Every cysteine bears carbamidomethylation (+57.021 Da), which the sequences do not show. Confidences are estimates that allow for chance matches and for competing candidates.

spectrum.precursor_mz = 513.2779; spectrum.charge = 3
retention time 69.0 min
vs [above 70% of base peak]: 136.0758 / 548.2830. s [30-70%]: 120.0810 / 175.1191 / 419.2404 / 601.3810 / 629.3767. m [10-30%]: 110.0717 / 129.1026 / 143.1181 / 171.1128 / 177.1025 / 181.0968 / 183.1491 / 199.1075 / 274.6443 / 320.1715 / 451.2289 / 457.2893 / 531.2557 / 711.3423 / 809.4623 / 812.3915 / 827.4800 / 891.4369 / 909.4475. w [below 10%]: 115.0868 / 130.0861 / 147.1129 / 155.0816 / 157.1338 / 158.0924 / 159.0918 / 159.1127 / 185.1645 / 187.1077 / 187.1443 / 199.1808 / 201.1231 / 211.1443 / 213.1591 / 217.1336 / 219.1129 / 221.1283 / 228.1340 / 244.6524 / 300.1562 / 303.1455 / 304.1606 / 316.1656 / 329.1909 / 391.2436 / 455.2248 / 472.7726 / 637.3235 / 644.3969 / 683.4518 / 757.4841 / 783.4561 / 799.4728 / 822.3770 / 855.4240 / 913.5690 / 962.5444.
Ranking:
  YRVPLPTYPFER - 0.99
PTMs: none | Formula: C74H108N18O18 | Calculated monoisotopic mass: 1536.8089 Da | Precursor error: +1.9 ppm | Backbone bonds with an ion: 9 of 11 | Organism: Myxococcus xanthus | Residues whose order the peaks leave open: Y1-R2, P4-L5
Fragment ions:
175.12,y1
304.16,y2
451.23,y3
548.28,y4
274.64,y4++
711.34,y5
812.39,y6
909.45,y7
455.22,y7++
320.17,b2
419.24,b3
629.38,b5
827.48,b7
158.09,y1-NH3
531.26,y4-NH3
891.44,y7-H2O
303.15,b2-NH3
809.46,b7-H2O
391.24,a3
601.38,a5
171.11,int. PT-CO
181.10,int. PT-H2O
183.15,int. PL-CO
199.11,int. PT
211.14,int. PL
120.08,imm. F
136.08,imm. Y

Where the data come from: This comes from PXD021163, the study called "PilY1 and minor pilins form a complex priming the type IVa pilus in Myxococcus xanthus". Sample: Myxococcus xanthus DK 1622. Sample conditions: strain: DK1622 derivative. The proteins underwent trypsin digestion. Source instrument: Q Exactive.